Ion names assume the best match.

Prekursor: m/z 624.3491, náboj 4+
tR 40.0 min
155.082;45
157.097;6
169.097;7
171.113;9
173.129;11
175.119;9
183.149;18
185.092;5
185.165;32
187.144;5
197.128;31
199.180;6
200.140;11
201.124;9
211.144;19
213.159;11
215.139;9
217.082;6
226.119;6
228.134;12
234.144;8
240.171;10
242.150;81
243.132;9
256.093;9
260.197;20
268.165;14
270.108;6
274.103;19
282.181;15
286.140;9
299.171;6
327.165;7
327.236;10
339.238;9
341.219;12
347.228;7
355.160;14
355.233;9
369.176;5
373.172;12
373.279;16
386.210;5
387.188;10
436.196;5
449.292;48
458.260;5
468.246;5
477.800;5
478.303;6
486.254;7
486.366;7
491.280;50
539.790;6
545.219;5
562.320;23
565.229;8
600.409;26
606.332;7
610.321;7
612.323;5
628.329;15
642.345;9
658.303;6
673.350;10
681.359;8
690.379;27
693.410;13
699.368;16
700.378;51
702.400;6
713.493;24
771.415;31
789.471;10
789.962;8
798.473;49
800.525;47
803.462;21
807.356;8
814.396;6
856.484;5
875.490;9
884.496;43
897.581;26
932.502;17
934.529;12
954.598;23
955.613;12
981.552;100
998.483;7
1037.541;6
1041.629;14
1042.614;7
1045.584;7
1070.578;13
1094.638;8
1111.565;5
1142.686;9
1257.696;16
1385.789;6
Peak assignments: 260.20 is y2 | 373.28 is y3 | 187.14 is y3²⁺ | 486.37 is y4 | 600.41 is y5 | 713.49 is y6 | 800.53 is y7 | 897.58 is y8 | 449.29 is y8²⁺ | 954.60 is y9 | 477.80 is y9²⁺ | 1041.63 is y10 | 1142.69 is y11 | 1257.70 is y12 | 1385.79 is y13 | 693.41 is y13²⁺ | 798.47 is y15²⁺ | 884.50 is y17²⁺ | 1070.58 is y21²⁺ | 242.15 is b3 | 355.23 is b4 | 628.33 is b7 | 789.47 is y15-H2O²⁺ | 789.96 is y15-NH3²⁺ | 875.49 is y17-H2O²⁺ | 610.32 is b7-H2O | 327.24 is a4 | 256.09 is int(GDT-H2O) | 270.11 is int(GDP) | 274.10 is int(GDT) | 286.14 is int(IGD) | 339.24 is int(PLK) | 341.22 is int(LNI) | 369.18 is int(VGDP) | 373.17 is int(GDTV) | 387.19 is int(IGDT) | 458.26 is int(LKDT) | 642.35 is int(PLKDTS) | 478.30 is y9²⁺ 13C
Interpretation: AAVIGDTVGDPLKDTSGPSLNILIK
Chance of being right: 99%
Modifications: none; Formula: C110H188N28O37; Theoretical neutral mass: 2493.3690 Da; Precursor mass error: -0.7 ppm; Explained intensity: 44%; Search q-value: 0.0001; Residues whose order the peaks leave open: A1-V3, G5-T7, G9-D10, P11-L12, I24-K25

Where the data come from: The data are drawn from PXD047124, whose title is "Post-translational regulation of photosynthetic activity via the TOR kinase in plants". Species sampled: Nicotiana benthamiana. Experimental condition: material: leaf; treatment: biotin labelling; extract: streptavidin enrichment of biotinylated proteins. The protease here was trypsin. Fragmentation: HCD; instrument: Q Exactive.